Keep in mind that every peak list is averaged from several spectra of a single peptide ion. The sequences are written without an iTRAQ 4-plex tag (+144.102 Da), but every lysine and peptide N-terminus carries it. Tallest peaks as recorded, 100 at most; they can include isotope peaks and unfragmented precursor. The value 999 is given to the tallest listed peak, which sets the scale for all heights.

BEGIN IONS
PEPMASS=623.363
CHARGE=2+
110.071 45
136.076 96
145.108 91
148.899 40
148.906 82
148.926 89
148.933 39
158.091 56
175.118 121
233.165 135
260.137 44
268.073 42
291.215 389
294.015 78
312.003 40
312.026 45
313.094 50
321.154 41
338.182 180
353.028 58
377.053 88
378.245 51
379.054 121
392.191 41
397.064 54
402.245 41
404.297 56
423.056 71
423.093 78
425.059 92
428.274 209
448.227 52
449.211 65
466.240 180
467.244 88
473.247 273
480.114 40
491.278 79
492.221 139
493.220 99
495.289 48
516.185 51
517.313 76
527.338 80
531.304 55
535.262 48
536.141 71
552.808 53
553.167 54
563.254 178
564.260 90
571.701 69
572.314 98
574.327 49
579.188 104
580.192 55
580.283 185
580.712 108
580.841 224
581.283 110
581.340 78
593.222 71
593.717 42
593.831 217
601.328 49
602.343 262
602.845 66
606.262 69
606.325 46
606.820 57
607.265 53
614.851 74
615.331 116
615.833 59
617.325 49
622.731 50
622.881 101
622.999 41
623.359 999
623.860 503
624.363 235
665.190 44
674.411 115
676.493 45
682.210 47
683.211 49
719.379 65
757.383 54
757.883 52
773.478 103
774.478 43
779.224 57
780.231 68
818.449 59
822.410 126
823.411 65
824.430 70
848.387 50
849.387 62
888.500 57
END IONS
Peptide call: NVDVFVHK, 0.99
Modifications: only the fixed ones | Monoisotopic mass: 1244.7121 Da | Order not shown by the fragments: N1-V2
Explained peaks: 110.071 [imm(H)], 145.108 [whole tag], 291.215 [y1], 428.274 [y2], 473.247 [b3], 527.338 [y3], 572.314 [b4], 614.851 [prec-17^2], 623.359 [prec^2], 623.860 [prec^2 isotope], 624.363 [prec^2 2nd isotope], 674.411 [y4], 719.379 [b5], 773.478 [y5], 774.478 [y5 isotope], 818.449 [b6], 888.500 [y6]

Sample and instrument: organism=Plasmodium falciparum. Peptide fragmentation: HCD.